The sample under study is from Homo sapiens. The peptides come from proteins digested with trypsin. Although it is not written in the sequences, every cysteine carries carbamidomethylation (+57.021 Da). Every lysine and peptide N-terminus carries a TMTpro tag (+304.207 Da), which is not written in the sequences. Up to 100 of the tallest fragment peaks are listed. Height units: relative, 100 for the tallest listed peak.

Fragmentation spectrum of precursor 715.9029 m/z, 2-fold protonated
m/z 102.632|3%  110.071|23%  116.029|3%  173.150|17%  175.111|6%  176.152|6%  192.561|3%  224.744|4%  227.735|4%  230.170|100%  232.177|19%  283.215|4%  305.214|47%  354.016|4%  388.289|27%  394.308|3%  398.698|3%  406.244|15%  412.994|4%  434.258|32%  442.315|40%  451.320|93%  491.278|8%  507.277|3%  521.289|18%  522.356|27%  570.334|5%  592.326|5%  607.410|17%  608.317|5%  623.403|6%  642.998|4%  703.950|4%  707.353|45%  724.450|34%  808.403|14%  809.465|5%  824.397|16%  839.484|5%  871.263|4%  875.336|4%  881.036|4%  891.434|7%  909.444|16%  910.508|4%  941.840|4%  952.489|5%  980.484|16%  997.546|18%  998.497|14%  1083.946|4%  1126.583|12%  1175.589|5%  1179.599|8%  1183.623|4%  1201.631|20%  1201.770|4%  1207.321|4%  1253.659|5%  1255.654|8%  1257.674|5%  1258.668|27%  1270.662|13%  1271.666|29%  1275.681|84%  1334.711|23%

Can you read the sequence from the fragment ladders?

Since the precursor at m/z 715.9029 has charge 2+, its neutral mass is 1429.791 Da.

Take water plus a proton (19.018) as the start and read the y series from the C-terminus:
y1 451.320: +432.302 = K(+304.21)
y2 522.356: +71.036 = A
y3 623.403: +101.047 = T
y4 724.450: +101.047 = T
y5 839.484: +115.034 = D
y7 997.546: +158.062 = perhaps A + S, or G + T (order unknown)
From the last y ion to the intact peptide (MH+): 433.25 = E with the terminal +304.21

b series from the N-terminal end, starting value H+ (1.007):
b1 434.258: +433.251 = E with the terminal +304.21
b2 491.278: +57.020 = G
b3 592.326: +101.048 = T
b4 707.353: +115.027 = D
b5 808.403: +101.050 = T
b6 909.444: +101.041 = T
b7 980.484: +71.040 = A
Remainder from the last b ion to MH+ minus water: 432.30 = K(+304.21)

Spectrum assigned to EGTDTTAK (calc. 1429.791 Da).

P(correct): 0.99
Fragment assignments: 305.214 -> cleaved tag; 434.258 -> b1; 451.320 -> y1; 491.278 -> b2; 522.356 -> y2; 592.326 -> b3; 623.403 -> y3; 707.353 -> b4; 724.450 -> y4; 808.403 -> b5; 839.484 -> y5; 891.434 -> b6-H2O; 909.444 -> b6; 952.489 -> a7; 980.484 -> b7; 997.546 -> y7